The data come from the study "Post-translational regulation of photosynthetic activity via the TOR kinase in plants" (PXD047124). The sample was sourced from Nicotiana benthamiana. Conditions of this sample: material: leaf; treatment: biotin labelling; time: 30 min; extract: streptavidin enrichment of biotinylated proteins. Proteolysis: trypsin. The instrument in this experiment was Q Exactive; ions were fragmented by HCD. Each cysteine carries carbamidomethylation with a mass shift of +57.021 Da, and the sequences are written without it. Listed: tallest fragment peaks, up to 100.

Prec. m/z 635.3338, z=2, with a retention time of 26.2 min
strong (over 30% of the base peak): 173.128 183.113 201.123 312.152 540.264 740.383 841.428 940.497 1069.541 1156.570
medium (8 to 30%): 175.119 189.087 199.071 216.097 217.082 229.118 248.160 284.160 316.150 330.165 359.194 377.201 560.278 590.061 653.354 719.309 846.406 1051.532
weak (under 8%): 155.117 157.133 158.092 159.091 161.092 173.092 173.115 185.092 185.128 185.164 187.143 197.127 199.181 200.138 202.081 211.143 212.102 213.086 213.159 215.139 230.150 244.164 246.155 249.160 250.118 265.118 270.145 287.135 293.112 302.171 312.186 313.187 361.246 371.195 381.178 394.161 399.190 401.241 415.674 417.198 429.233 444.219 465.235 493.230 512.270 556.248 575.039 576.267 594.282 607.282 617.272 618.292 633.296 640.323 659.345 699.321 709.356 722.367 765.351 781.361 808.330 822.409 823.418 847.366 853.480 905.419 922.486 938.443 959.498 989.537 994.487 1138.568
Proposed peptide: LSEVTSLYETK (0.99)
Modifications: none
Formula: C56H92N12O21
Calculated monoisotopic mass: 1268.6500 Da
Matched intensity: 71%
Backbone bonds with an ion: 9 of 10
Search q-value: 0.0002
Source protein: Protein ROOT HAIR DEFECTIVE 3 homolog (LOC104220115, A0A1U7W4M5)
Location: 455-465
Neutral mass: 1268.653 Da
Residues whose order the peaks leave open: T10-K11
Assignments: 841.428 -> y7, 201.123 -> b2, 1156.570 -> y10, 312.152 -> b3-H2O, 940.497 -> y8, 740.383 -> y6, 1069.541 -> y9, 183.113 -> b2-H2O, 173.128 -> a2, 540.264 -> y4, 330.165 -> b3, 248.160 -> y2, 217.082 -> internal SE, 653.354 -> y5, 377.201 -> y3, 359.194 -> y3-H2O, 189.087 -> internal TS, 229.118 -> internal EV, 1051.532 -> y9-H2O, 199.071 -> internal SE-H2O, 316.150 -> internal SEV, 401.241 -> a4, 302.171 -> a3, 823.418 -> y7-H2O, 922.486 -> y8-H2O, 293.112 -> internal YE, 1138.568 -> y10-H2O, 493.230 -> internal SLYE, 265.118 -> internal YE-CO, 722.367 -> y6-H2O, 417.198 -> internal SEVT, 161.092 -> internal TS-CO, 394.161 -> internal YET, 230.150 -> y2-H2O, 512.270 -> b5-H2O, 465.235 -> internal TSLY, 429.233 -> b4